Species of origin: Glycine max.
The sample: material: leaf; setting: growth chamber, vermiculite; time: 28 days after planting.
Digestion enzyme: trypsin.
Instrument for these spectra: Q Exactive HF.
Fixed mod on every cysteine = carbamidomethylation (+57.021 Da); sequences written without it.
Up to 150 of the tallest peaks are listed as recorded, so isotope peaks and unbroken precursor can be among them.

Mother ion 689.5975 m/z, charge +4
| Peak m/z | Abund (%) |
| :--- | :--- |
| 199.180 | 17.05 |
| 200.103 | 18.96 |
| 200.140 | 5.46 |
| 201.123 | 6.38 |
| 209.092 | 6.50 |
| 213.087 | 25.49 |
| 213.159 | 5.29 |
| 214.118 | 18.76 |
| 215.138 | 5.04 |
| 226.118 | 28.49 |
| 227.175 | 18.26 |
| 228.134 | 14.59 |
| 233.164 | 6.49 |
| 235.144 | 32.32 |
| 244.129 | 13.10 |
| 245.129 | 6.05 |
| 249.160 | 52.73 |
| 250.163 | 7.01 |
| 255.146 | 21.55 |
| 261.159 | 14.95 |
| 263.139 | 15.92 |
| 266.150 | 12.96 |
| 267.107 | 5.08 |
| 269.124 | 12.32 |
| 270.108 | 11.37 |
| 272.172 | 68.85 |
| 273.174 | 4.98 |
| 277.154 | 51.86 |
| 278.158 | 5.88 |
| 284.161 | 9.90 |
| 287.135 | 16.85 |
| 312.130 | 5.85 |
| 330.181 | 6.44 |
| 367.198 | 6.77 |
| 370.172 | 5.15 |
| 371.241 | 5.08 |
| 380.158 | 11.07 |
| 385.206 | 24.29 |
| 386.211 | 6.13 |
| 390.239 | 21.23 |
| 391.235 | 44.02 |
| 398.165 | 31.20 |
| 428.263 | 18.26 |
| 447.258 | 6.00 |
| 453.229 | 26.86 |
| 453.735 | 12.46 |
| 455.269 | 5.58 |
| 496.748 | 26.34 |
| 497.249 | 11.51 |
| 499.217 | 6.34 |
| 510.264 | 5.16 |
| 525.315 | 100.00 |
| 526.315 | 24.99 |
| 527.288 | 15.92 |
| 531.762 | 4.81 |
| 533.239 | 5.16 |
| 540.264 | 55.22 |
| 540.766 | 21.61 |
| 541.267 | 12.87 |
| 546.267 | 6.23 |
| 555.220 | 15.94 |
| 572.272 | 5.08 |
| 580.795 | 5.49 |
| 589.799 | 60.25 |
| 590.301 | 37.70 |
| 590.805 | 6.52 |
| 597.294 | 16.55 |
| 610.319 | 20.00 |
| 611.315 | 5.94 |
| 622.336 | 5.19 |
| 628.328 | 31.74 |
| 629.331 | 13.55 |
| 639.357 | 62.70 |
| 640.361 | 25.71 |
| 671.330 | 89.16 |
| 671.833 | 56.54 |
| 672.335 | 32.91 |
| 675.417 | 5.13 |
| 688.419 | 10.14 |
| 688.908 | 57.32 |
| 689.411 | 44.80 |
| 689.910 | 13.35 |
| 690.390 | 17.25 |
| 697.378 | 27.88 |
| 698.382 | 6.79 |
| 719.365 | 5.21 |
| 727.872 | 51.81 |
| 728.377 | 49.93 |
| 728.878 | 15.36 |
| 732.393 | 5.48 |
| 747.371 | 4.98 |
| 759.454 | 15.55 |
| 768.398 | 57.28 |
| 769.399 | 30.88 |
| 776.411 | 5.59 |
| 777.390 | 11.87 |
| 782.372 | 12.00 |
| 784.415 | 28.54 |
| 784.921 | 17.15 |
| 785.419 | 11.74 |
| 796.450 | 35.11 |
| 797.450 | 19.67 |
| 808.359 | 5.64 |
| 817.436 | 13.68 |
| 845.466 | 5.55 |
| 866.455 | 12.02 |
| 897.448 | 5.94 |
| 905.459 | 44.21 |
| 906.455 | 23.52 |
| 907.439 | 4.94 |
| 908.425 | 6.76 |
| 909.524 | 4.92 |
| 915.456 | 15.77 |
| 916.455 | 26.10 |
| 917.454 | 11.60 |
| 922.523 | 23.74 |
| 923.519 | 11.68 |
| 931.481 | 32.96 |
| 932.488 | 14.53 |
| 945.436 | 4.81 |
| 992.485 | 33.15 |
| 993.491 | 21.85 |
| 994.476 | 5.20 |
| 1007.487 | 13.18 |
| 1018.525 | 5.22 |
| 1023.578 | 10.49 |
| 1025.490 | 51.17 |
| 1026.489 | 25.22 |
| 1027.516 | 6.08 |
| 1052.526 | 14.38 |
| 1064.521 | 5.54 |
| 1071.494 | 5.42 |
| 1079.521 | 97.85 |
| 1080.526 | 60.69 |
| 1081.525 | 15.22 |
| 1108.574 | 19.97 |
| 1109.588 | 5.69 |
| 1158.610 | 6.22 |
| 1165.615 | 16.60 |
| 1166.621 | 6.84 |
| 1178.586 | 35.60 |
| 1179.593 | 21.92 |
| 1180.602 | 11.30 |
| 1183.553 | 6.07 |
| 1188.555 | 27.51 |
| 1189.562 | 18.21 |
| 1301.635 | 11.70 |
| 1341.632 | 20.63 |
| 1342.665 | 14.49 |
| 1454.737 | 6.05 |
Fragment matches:
199.180 → int. LL-CO
201.123 → int. VT
213.087 → int. PD
226.118 → b2-H2O
227.175 → int. LL
235.144 → int. YV-CO
244.129 → b2
249.160 → int. YL-CO
250.163 → int. YL-CO 13C
255.146 → y2-NH3
263.139 → int. YV
266.150 → int. PSV-H2O
267.107 → int. HE
269.124 → int. NPG
270.108 → int. PDG
272.172 → y2
273.174 → y2 13C
277.154 → int. YL
278.158 → int. YL 13C
284.161 → int. PSV
312.130 → int. SSH
371.241 → y3
385.206 → int. PSVT
386.211 → int. PSVT 13C
390.239 → int. YLL
398.165 → int. PDGQ
428.263 → y4
453.229 → y8++
453.735 → y8++ 13C
496.748 → y9++
497.249 → y9++ 13C
525.315 → y5
526.315 → y5 13C
527.288 → b5
540.264 → y10++
540.766 → y10++ 13C
541.267 → y10++ 13C2
580.795 → y11-H2O++
589.799 → y11++
590.301 → y11++ 13C
590.805 → y11++ 13C2
610.319 → b6-H2O
622.336 → y6-NH3
628.328 → b6
629.331 → b6 13C
639.357 → y6
640.361 → y6 13C
671.330 → y12++
671.833 → y12++ 13C
672.335 → y12++ 13C2
719.365 → y13-NH3++
727.872 → y13++
728.377 → y13++ 13C
728.878 → y13++ 13C2
768.398 → y7
769.399 → y7 13C
784.415 → y14++
784.921 → y14++ 13C
785.419 → y14++ 13C2
905.459 → y8
906.455 → y8 13C
992.485 → y9
993.491 → y9 13C
1007.487 → b10-H2O
1025.490 → b10
1026.489 → b10 13C
1064.521 → y19++
1079.521 → y10
1080.526 → y10 13C
1081.525 → y10 13C2
1178.586 → y11
1179.593 → y11 13C
1180.602 → y11 13C2
1188.555 → b11
1189.562 → b11 13C
1301.635 → b12
1454.737 → y13
Best hit: DKPSVTPDGQYLLYVSSHENPGVPR [99%]
Modified residues: none | Precursor error: -0.2 ppm | Intensity explained: 70% | Bonds covered: 17 of 24 | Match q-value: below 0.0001 | Protein match: Dipeptidylpeptidase IV N-terminal domain-containing protein (LOC100791865, I1KAD3) | Position in protein: 177-201 | Organism: Glycine max